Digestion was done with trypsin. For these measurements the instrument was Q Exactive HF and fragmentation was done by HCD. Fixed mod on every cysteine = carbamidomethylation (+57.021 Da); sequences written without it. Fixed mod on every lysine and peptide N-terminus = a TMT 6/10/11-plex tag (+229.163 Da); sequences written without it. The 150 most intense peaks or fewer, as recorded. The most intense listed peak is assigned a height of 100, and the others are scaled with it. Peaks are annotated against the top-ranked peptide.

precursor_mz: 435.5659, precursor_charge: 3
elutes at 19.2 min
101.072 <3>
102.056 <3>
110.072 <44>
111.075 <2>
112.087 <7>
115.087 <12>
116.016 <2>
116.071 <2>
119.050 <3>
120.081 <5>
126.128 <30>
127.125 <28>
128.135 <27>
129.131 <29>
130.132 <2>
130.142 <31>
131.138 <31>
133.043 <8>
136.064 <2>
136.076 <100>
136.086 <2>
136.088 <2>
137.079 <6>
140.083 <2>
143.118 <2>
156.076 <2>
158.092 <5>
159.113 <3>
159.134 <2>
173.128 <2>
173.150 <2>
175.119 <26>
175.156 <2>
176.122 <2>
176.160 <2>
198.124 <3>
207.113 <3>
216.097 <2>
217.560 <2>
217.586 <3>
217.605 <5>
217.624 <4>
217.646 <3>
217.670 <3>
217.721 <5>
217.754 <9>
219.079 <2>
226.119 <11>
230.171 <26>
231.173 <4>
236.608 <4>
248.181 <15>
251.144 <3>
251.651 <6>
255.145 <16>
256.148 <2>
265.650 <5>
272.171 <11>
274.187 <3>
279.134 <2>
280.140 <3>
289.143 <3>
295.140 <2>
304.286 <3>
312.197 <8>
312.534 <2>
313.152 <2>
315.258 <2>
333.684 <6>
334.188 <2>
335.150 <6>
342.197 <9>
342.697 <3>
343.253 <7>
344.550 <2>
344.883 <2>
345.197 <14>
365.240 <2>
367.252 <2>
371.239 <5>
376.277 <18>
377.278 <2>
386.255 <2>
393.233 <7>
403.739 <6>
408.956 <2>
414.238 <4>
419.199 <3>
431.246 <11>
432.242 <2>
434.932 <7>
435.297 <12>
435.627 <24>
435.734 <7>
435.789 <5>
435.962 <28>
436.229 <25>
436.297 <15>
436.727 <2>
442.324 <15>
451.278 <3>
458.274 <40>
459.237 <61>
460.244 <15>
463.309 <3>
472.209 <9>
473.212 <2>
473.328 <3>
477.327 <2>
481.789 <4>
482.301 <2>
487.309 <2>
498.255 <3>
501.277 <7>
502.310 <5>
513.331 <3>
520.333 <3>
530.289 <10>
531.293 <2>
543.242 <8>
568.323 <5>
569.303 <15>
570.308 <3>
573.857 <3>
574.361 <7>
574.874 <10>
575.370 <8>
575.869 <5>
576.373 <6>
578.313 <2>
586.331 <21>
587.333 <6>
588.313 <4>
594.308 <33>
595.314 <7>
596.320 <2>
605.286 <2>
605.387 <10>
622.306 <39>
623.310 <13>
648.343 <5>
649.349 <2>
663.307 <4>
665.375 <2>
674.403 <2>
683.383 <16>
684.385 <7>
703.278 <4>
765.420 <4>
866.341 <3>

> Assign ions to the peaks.
mz,ion
175.119,y1 +R
272.171,y2 +P
371.239,y3 +V
458.274,y4 +S
586.331,y5 +Q
683.383,y6 +P
342.197,y6++
345.197,b1 +D
459.237,b2 +N
622.306,b3 +Y
158.092,y1-NH3
255.145,y2-NH3
568.323,y5-H2O
569.303,y5-NH3
665.375,y6-H2O
333.684,y6-NH3++
605.286,b3-NH3
431.246,a2
594.308,a3
198.124,int PQ-CO
216.097,int QS
226.119,int PQ
295.140,int PQS-H2O
313.152,int PQS
101.072,imm(Q)
112.087,imm(R-NH3)
136.076,imm(Y)
230.171,whole tag
126.128,reporter ion
127.125,reporter ion
128.135,reporter ion
129.131,reporter ion
130.132,reporter ion
130.142,reporter ion
131.138,reporter ion
137.079,imm(Y) 13C
176.122,y1 13C
231.173,whole tag 13C
256.148,y2-NH3 13C
334.188,y6-NH3++ 13C
342.697,y6++ 13C
460.244,b2 13C
570.308,y5-NH3 13C
587.333,y5 13C
595.314,a3 13C
596.320,a3 13C2
623.310,b3 13C
684.385,y6 13C

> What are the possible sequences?
DNYPQSVPR (secure, 99%)

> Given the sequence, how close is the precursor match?
Theoretical m/z = 435.5647, thus error = +2.7 ppm.

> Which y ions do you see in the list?
y1, y2, y3, y4, y5 and y6.